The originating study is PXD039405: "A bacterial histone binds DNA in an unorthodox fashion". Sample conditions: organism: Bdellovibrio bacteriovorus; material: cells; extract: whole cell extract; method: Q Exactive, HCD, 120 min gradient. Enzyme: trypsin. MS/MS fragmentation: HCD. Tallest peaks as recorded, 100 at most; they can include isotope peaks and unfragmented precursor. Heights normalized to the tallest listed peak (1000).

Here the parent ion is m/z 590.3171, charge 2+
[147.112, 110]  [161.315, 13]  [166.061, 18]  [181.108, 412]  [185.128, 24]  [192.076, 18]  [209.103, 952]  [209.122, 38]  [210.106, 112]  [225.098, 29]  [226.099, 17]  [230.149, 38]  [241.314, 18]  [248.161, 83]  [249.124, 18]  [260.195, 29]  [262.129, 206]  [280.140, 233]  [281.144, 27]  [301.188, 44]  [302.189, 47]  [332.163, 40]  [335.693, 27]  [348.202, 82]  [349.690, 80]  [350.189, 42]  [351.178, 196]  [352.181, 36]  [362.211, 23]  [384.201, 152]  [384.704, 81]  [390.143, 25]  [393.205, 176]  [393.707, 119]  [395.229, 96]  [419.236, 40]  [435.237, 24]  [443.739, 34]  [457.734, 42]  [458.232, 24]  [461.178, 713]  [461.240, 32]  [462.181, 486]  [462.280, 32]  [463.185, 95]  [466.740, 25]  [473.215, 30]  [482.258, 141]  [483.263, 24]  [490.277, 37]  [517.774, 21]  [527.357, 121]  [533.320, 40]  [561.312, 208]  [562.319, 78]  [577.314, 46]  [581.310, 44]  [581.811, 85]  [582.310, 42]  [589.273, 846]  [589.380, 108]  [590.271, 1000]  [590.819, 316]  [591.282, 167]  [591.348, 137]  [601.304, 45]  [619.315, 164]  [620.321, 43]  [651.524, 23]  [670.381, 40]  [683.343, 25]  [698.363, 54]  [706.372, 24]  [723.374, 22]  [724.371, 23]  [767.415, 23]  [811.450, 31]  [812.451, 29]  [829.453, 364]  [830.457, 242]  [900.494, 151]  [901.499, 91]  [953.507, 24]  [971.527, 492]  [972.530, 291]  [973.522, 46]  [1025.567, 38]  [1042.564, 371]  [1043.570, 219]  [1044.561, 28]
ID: HAAAPLHSFTK, 99%
Matched intensity: 57% | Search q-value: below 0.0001 | Observed mass: 1178.620 Da | Stretches of unproven order: P5-L6
Matched peaks: 147.112 (y1); 248.161 (y2); 395.229 (y3); 482.258 (y4); 619.315 (y5); 829.453 (y7); 900.494 (y8); 971.527 (y9); 1042.564 (y10); 209.103 (b2); 280.140 (b3); 351.178 (b4); 561.312 (b6); 698.363 (b7); 349.690 (b7^2+); 393.205 (b8^2+); 466.740 (b9^2+); 230.149 (y2-H2O); 601.304 (y5-H2O); 811.450 (y7-H2O); 953.507 (y9-H2O); 262.129 (b3-H2O); 384.201 (b8-H2O^2+); 457.734 (b9-H2O^2+); 181.108 (a2); 533.320 (a6); 670.381 (a7); 581.310 (precursor-H2O^2+); 225.098 (int. HS); 249.124 (int. FT); 348.202 (int. PLH); 419.236 (int. APLH); 435.237 (int. PLHS); 473.215 (int. HSFT); 210.106 (b2 13C); 281.144 (b3 13C); 350.189 (b7^2+ 13C); 352.181 (b4 13C); 384.704 (b8-H2O^2+ 13C); 393.707 (b8^2+ 13C); 458.232 (b9-H2O^2+ 13C); 483.263 (y4 13C); 562.319 (b6 13C); 620.321 (y5 13C); 812.451 (y7-H2O 13C); 830.457 (y7 13C); 901.499 (y8 13C); 972.530 (y9 13C); 1043.570 (y10 13C)